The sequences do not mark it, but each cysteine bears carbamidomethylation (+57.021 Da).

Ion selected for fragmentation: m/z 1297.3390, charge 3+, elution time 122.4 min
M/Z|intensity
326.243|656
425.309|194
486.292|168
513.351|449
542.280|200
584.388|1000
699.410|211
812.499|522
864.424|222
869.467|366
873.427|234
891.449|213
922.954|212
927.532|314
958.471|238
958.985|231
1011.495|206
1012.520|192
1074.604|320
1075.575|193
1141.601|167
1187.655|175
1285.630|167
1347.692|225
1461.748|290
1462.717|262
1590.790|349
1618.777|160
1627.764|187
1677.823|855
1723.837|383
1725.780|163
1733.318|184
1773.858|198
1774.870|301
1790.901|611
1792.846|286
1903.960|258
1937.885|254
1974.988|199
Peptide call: VLLVTEDNKEGSIMSEVAAIISENCLFDLDAPIKR [99%]
Modified residues: only the fixed ones | Theoretical neutral mass: 3888.9853 Da | Matched intensity: 71% | Cleavages seen: 20 of 34 | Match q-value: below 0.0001 | Protein's organism: Bacillus atrophaeus | Neutral mass: 3888.995 Da | Order not shown by the fragments: V1-L3, T5-E10, G11-S12, I13-E16, P32-R35
Fragment ions:
ion	m/z
b(3)	326.243
b(4)	425.309
y(4)	513.351
y(5)	584.388
y(6)	699.410
y(7)	812.499
b(16)-18^2+	864.424
b(16)^2+	873.427
b(17)^2+	922.954
y(8)	927.532
b(18)^2+	958.471
y(9)	1074.604
b(10)	1141.601
y(10)	1187.655
b(12)	1285.630
y(11)	1347.692
y(12)	1461.748
y(13)	1590.790
y(14)	1677.823
y(31)^2+	1733.318
y(15)-17	1773.858
y(15)-17 M+1	1774.870
y(15)	1790.901
y(16)	1903.960
y(17)	1974.988

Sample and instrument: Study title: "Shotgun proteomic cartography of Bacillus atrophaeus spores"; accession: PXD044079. This sample is of Bacillus atrophaeus ATCC 9372 origin. Sample conditions: strain: ATCC 9372; material: spores; extract: SDS-PAGE single band, trypsin digest. Digestion of the proteins employed trypsin. Measurements were performed with Q Exactive HF as the instrument.